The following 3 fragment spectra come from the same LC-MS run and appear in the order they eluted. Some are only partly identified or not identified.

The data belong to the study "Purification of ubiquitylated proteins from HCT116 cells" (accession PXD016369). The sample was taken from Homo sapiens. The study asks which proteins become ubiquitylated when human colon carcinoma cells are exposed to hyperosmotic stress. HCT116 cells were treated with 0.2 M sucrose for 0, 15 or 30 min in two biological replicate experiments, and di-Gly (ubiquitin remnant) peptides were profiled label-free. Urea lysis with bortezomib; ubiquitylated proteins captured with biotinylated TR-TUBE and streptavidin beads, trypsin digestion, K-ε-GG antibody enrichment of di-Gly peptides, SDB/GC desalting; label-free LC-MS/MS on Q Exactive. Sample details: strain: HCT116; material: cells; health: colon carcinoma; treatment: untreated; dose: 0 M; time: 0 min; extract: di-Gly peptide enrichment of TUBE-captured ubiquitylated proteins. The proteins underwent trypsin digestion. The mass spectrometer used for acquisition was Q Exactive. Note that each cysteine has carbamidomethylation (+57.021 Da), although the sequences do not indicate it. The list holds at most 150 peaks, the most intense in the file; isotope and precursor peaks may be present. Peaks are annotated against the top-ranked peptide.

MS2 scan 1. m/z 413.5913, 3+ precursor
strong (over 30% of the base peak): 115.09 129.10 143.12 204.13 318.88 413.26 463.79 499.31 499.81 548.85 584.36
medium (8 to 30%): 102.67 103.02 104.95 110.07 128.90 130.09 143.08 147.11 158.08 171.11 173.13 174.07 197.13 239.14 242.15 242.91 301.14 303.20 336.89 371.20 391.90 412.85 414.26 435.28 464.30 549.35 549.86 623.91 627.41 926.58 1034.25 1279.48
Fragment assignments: 115.09 (a2), 129.10 (y1-H2O), 130.09 (y1-NH3), 143.08 (b2), 143.12 (internal-AV-CO), 147.11 (y1), 171.11 (internal-AV), 197.13 (internal-PV), 204.13 (y2), 242.15 (b3), 303.20 (y3), 435.28 (y7++), 463.79 (y8++), 464.30 (y8++ M+1), 499.31 (y9++), 499.81 (y9++ M+1), 548.85 (y10++), 549.35 (y10++ M+1), 584.36 (y11++), 627.41 (y6), 926.58 (y8)
Interpretation: AAVAGK(+114.04)KPVVGK
Confidence: 0.95
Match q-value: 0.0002

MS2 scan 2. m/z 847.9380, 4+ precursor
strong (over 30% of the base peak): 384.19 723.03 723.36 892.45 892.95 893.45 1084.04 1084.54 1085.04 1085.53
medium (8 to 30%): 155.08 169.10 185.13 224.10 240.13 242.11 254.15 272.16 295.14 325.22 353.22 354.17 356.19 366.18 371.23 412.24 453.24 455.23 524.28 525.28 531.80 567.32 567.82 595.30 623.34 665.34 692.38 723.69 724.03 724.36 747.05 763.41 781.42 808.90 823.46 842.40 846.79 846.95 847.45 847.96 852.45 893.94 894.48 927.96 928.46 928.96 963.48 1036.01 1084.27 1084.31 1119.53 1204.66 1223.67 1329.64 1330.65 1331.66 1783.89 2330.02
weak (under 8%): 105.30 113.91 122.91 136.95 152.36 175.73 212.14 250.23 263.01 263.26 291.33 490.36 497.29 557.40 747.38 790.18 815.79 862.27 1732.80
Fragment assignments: 155.08 (internal-PG), 169.10 (internal-PA), 185.13 (b2), 224.10 (internal-PGS-H2O), 240.13 (internal-AAP), 242.11 (internal-PGS), 254.15 (b3-H2O), 272.16 (b3), 353.22 (b4-H2O), 354.17 (internal-PAGGA), 371.23 (b4), 384.19 (internal-PGSAA), 453.24 (internal-PAGGAV), 455.23 (internal-PAAGSA), 595.30 (y17+++), 665.34 (y11++), 723.03 (y22+++), 723.36 (y22+++ M+1), 723.69 (y22+++ M+2), 724.03 (y22+++ M+3), 823.46 (b10), 892.45 (y17++), 892.95 (y17++ M+1), 893.45 (y17++ M+2), 893.94 (y17++ M+3), 927.96 (y18++), 928.46 (y18++ M+1), 928.96 (y18++ M+2), 963.48 (y19++), 1084.04 (y22++), 1084.54 (y22++ M+1), 1085.04 (y22++ M+2), 1119.53 (y23++), 1204.66 (b15-H2O), 1329.64 (y11), 1330.65 (y11 M+1), 1331.66 (y11 M+2), 1783.89 (y17)
Interpretation: LASVPAGGAVAVSAAPGSAAPAAGSAPAAAEEKKDEK(+114.04)
Confidence: 0.40
Other possibilities: LASVPAGGAVAVSAAPGSAAPAAGSAPAAAEEK(+114.04)KDEK (prob. 0.25); LASVPAGGAVAVSAAPGSAAPAAGSAPAAAEEKK(+114.04)DEK (prob. 0.25)

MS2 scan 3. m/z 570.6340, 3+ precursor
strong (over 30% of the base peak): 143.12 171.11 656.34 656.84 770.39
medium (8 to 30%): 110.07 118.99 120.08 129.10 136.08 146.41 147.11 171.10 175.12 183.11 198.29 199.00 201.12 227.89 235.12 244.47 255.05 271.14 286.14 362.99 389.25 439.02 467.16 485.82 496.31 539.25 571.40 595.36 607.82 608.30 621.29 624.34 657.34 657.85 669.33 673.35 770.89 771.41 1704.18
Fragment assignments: 110.07 (imm. H), 129.10 (y1-H2O), 143.12 (a2), 147.11 (y1), 171.11 (b2), 235.12 (internal-PH), 286.14 (b3), 389.25 (y2), 607.82 (y9++), 624.34 (y10-CH4SO++), 656.34 (y10++), 656.84 (y10++ M+1), 657.34 (y10++ M+2), 657.85 (y10++ M+3), 770.39 (y12++), 770.89 (y12++ M+1)
Interpretation: AVDIPHM(+15.99)DIEALK(+114.04)K
Confidence: 0.90
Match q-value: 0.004